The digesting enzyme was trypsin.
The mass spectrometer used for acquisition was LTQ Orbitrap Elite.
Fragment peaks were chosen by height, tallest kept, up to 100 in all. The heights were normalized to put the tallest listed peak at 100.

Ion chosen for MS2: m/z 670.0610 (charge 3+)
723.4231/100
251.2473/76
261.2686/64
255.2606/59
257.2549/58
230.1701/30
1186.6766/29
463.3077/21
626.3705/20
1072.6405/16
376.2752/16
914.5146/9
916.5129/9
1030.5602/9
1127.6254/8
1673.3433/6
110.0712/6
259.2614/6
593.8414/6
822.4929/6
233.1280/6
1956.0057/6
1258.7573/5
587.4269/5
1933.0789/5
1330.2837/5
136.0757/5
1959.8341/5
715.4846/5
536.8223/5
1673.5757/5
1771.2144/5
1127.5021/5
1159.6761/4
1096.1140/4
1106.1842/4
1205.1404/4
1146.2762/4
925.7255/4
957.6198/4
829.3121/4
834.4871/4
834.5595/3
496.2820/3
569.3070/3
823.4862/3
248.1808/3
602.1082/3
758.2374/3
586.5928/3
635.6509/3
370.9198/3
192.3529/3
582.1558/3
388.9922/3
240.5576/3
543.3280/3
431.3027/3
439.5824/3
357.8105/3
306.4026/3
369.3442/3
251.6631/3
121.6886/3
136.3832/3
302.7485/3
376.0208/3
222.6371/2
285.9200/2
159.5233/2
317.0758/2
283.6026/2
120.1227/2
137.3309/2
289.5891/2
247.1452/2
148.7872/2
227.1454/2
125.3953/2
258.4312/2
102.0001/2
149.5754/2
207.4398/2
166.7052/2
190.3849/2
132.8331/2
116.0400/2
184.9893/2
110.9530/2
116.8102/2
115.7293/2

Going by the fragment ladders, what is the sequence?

In neutral form, the 3+ precursor at m/z 670.0610 has a mass of 2007.161 Da.

The y series is read from the C-terminus and starts from water plus a proton (19.018):
y1 376.2752: +357.2574 = K(+229.16)
y2 463.3077: +87.0325 = S
y3 626.3705: +163.0628 = Y
y4 723.4231: +97.0526 = P
y5 822.4929: +99.0698 = V
Last y -> MH+ (whole peptide): 1185.68 = a gap, not read here

b series from the N-terminal end, starting value H+ (1.007):
b1 587.4269: +586.4196 = K(+229.16) with the terminal +229.16
b2 715.4846: +128.0577 = Q
b4 957.6198: +242.1352 = a gap that could be E + L/I
b5 1072.6405: +115.0207 = D
b6 1186.6766: +114.0361 = N

Putting the steps together: [+229.1629]-K[+229.1629]Q<gap 242.1352>DNVPYSK[+229.1629]. This is not a full sequence.

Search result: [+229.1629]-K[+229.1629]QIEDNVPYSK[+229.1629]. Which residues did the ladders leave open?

The gap of 242.1352 is IE, calculated 242.127.
Total: 2007.161 Da calculated, 2007.161 Da from the precursor.

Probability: 99%
Peak labels: 136.08 -> immonium Y | 230.17 -> tag ion | 376.28 -> y1 | 463.31 -> y2 | 536.82 -> b5++ | 587.43 -> b1 | 593.84 -> b6++ | 626.37 -> y3 | 715.48 -> b2 | 723.42 -> y4 | 822.49 -> y5 | 957.62 -> b4 | 1072.64 -> b5 | 1186.68 -> b6